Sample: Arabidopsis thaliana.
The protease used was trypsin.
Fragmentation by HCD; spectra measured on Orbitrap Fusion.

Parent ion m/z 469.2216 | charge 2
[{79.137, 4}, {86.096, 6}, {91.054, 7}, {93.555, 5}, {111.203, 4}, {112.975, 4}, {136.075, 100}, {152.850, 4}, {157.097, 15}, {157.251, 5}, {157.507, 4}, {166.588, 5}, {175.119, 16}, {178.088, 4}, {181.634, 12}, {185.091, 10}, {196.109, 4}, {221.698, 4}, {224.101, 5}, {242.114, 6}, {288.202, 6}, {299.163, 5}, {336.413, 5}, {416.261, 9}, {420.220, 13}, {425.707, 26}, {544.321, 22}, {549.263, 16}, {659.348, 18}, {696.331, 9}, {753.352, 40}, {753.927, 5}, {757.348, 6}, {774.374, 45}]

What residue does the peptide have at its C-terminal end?
R, that is, arginine.

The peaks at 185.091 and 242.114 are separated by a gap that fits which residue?
The two peaks differ by 57.023; this matches glycine (G), residue mass 57.021.

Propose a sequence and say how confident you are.
SPGFETGSR
Confidence: high
Next best: none

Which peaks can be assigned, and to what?
ion	m/z
a2	157.097
y1	175.119
b2	185.091
b3-H2O	224.101
b3	242.114
y4	420.220
y8++	425.707
y5	549.263
y6	696.331
y7	753.352